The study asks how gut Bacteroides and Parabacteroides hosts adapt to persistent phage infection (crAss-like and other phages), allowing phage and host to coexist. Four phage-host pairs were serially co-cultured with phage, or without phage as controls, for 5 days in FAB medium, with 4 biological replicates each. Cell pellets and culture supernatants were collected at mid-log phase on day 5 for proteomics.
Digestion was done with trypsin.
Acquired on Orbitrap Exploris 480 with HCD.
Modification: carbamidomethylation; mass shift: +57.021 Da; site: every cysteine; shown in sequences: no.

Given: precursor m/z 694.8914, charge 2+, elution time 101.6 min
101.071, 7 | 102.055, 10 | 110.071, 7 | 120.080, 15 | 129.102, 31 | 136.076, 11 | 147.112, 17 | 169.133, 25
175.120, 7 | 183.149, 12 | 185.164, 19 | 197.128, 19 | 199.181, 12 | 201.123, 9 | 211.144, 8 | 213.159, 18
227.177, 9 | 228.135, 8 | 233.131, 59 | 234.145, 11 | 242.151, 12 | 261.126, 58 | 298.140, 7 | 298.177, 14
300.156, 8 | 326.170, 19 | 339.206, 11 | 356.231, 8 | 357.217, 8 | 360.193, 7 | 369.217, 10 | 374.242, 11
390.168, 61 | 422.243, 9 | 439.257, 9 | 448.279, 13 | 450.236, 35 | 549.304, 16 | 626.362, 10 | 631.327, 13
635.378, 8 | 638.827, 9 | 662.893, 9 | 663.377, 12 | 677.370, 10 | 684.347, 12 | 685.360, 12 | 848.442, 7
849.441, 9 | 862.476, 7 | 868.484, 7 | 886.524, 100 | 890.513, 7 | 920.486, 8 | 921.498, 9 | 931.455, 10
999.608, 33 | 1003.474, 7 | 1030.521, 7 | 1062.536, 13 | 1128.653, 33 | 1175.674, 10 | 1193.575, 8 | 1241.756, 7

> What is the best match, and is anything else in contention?
1) M(ox)LELPEVLTLSK (prob. 99%)

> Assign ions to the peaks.
m/z 886.524: y8+
m/z 390.168: b3+
m/z 233.131: a2+
m/z 261.126: b2+
m/z 1128.653: y10+
m/z 999.608: y9+
m/z 129.102: y1-H2O+
m/z 197.128: b2-CH4SO+
m/z 326.170: b3-CH4SO+
m/z 147.112: y1+
m/z 448.279: y4+
m/z 234.145: y2+
m/z 102.055: imm E
m/z 662.893: precursor-CH4SO++
m/z 439.257: b4-CH4SO+

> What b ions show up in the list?
b2 and b3.

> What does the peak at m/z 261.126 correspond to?
At m/z 261.126: b2+, corresponding to the first 2 residues (ML), charge 1+.

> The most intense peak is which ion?
The peak at m/z 886.524 is assigned to y8+, which represents the last 8 residues (PEVLTLSK), charge 1+.